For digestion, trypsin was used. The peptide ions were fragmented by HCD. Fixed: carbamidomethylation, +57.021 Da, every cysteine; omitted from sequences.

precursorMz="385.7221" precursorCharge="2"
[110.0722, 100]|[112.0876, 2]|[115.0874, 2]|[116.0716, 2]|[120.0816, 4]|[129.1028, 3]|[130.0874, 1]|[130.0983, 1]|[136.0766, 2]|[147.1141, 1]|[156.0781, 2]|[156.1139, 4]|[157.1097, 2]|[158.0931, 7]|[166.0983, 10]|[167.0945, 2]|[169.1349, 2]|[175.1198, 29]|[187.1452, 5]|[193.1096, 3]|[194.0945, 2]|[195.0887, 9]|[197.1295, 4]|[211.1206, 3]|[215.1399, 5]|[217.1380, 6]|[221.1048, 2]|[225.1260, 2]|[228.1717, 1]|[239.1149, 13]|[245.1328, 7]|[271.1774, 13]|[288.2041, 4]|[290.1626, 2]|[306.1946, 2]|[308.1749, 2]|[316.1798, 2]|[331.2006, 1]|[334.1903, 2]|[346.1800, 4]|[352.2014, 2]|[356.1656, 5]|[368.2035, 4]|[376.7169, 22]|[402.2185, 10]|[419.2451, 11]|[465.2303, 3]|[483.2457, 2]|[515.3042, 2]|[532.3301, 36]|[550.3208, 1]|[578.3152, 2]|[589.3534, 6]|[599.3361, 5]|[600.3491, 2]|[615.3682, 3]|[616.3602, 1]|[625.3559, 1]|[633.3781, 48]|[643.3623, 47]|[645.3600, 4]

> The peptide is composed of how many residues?
It contains 6 residues.

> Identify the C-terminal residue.
Arginine (R)

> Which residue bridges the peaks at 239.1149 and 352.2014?
A residue mass of 113.0841, that of leucine or isoleucine (L/I), matches the observed gap of 113.0865.

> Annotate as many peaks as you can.
175.1198 is y1 +R; 288.2041 is y2 +L; 419.2451 is y3 +M; 532.3301 is y4 +I; 633.3781 is y5 +T; 239.1149 is b2 +HT; 352.2014 is b3 +I; 483.2457 is b4 +M; 157.1097 is y1-H2O; 158.0931 is y1-NH3; 271.1774 is y2-NH3; 402.2185 is y3-NH3; 515.3042 is y4-NH3; 615.3682 is y5-H2O; 221.1048 is b2-H2O; 334.1903 is b3-H2O; 465.2303 is b4-H2O; 578.3152 is b5-H2O; 211.1206 is a2; 376.7169 is prec-H2O(2+); 187.1452 is int TI-CO; 197.1295 is int TI-H2O; 215.1399 is int TI; 217.1380 is int IM-CO; 245.1328 is int IM; 346.1800 is int TIM; 110.0722 is imm(H); 112.0876 is imm(R-NH3)

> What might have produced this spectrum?
1. HTIMLR - confident

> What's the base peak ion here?
The m/z 110.0722 peak is imm(H), meaning the immonium ion of histidine.